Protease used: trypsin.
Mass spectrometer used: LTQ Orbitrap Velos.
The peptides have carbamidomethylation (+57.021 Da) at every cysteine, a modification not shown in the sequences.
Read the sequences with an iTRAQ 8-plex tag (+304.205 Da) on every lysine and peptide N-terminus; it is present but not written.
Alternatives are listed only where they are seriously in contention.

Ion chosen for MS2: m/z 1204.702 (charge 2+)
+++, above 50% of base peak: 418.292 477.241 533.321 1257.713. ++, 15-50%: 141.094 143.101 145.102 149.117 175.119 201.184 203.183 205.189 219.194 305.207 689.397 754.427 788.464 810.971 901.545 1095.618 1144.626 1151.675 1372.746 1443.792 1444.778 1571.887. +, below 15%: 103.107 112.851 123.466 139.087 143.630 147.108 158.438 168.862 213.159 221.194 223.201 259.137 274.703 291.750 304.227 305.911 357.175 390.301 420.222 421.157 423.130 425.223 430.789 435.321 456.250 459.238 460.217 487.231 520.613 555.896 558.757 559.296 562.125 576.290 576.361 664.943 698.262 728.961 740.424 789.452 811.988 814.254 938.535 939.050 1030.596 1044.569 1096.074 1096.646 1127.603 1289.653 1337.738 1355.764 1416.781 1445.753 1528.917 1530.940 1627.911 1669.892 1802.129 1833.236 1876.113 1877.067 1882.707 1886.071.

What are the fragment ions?
mz,ion
175.119,y1
213.159,int. IV
259.137,y2-NH3
357.175,int. INE
390.301,a1
418.292,b1
420.222,y4
459.238,y5-H2O
460.217,y5-NH3
477.241,y5
533.321,b2
689.397,y7
754.427,b8²⁺
788.464,y8
810.971,b9²⁺
901.545,y9
938.535,y15²⁺
1030.596,y10
1127.603,y11-NH3
1144.626,y11
1151.675,b5
1257.713,y12
1372.746,y13
1443.792,y14
1876.113,y15

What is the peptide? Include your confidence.
LDKADINEIVLVGGSTR (very high)

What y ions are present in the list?
y1, y4, y5, y7, y8, y9, y10, y11, y12, y13, y14 and y15.

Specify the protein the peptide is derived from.
Chaperone protein dnaK (dnaK, A0T0H7), residues 324 to 340.